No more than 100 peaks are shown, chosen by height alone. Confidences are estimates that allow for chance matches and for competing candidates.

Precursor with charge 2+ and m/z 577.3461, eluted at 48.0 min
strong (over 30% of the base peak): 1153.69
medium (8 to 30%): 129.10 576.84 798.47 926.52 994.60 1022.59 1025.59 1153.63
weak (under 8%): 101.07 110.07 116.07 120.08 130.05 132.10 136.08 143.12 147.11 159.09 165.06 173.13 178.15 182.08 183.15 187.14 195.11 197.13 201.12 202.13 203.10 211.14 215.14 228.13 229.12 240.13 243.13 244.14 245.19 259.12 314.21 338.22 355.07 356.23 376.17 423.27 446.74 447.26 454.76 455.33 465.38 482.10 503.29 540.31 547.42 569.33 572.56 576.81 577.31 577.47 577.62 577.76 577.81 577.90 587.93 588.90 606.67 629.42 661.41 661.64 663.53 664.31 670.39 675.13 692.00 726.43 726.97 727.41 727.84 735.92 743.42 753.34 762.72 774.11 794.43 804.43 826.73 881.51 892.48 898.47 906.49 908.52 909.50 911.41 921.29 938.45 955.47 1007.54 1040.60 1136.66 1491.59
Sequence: KVQPRNWLL [0.99]
Modifications: none; Elemental formula: C54H88N16O12; Calculated mass: 1152.6768 Da; Precursor mass error: +0.8 ppm; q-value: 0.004; Protein: Mitochondrial pyruvate carrier 1 (MPC1, Q9Y5U8); Position in protein: 72-80; Species: Homo sapiens; Neutral mass: 1152.678 Da; Residues whose order the peaks leave open: P4-W7
Identified fragments: [(101.07, "imm. Q"), (132.10, "y1"), (159.09, "imm. W"), (211.14, "b2-NH3"), (245.19, "y2"), (338.22, "b3-H2O"), (356.23, "b3"), (446.74, "b7-NH3++"), (503.29, "b8-NH3++"), (798.47, "y6"), (881.51, "a7"), (892.48, "b7-NH3"), (909.50, "b7"), (926.52, "y7"), (994.60, "a8"), (1022.59, "b8"), (1025.59, "y8"), (1153.69, "precursor")]

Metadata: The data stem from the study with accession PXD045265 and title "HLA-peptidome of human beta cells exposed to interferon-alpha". The material is from Homo sapiens. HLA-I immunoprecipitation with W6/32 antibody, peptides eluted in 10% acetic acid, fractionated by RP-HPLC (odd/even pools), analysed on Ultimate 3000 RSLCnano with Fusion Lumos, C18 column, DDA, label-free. The peptides under study were measured in the absence of a protease digestion step.